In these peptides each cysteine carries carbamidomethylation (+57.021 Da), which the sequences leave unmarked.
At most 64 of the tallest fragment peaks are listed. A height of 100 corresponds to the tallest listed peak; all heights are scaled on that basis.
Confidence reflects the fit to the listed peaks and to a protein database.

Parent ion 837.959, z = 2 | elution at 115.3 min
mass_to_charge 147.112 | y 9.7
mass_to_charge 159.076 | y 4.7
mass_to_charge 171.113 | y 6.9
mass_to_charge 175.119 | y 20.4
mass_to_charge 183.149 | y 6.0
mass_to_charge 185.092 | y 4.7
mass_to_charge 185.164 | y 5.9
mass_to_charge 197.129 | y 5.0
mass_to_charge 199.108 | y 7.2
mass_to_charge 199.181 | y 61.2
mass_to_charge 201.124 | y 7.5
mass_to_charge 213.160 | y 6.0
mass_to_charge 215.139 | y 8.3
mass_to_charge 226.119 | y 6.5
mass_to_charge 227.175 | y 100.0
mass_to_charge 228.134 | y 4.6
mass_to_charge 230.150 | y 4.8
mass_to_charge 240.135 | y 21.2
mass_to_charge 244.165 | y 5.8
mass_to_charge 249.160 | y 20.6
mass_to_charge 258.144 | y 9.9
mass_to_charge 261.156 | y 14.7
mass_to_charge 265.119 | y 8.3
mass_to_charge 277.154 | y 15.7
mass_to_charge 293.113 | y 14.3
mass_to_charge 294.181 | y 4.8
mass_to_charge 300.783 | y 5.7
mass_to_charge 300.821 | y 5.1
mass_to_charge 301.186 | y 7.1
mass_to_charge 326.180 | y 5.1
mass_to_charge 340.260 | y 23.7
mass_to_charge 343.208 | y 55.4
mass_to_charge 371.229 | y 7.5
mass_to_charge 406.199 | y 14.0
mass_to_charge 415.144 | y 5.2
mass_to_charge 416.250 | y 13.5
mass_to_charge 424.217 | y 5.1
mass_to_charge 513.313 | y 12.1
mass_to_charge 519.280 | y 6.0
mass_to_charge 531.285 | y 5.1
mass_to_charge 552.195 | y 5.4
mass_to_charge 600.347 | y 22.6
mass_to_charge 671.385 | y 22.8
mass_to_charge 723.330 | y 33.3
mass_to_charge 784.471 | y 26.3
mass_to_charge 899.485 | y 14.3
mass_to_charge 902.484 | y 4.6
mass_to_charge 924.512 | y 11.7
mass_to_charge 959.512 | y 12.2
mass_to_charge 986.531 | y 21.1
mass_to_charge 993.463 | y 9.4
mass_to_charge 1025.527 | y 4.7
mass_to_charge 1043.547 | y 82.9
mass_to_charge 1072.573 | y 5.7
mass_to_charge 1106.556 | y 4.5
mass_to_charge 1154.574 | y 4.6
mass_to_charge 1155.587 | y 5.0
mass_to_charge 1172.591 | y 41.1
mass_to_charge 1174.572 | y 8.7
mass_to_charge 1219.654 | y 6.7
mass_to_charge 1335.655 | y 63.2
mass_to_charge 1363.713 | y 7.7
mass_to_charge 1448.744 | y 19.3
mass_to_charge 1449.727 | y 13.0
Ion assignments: 175.119 = y1 +R, 343.208 = y3 +PA, 513.313 = y5 +GI, 600.347 = y6 +S, 671.385 = y7 +A, 784.471 = y8 +L, 899.485 = y9 +N[Deamidated], 986.531 = y10 +S, 1043.547 = y11 +G, 1172.591 = y12 +E, 1335.655 = y13 +Y, 1448.744 = y14 +I, 227.175 = b2 +LL, 340.260 = b3 +I, 326.180 = y3-NH3, 1025.527 = y11-H2O, 1154.574 = y12-H2O, 199.181 = a2, 159.076 = AS internal, 171.113 = GI internal, 240.135 = SGI-H2O internal, 249.160 = IY-CO internal, 258.144 = SGI internal, 265.119 = YE-CO internal, 277.154 = IY internal, 293.113 = YE internal, 406.199 = IYE internal, 519.280 = LIYE internal, 1155.587 = y12-H2O isotope
Candidate: LLIYEGSN[Deamidated]LASGIPAR
Reliability: 99%
Chemical formula: C75H123N19O24 | Matched intensity: 72% | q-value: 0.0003 | Protein: Immunoglobulin kappa variable like 14 (Igkvl11, F1LUS1) | Taxon: Rattus norvegicus | Measured neutral mass: 1673.903 Da | Order taken from the database: G12-I13, P14-A15

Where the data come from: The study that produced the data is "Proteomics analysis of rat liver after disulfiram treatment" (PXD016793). The specimen is from Rattus norvegicus. Liver homogenized in sodium deoxycholate buffer, reduced/alkylated (TCEP, chloroacetamide), trypsin digested, SDB-RPS StageTip cleanup; nanoLC C18 120 min gradient, Q Exactive HF-X DDA top20 HCD positive mode; MaxQuant LFQ. Digestion was done with trypsin. Peptide fragmentation: HCD.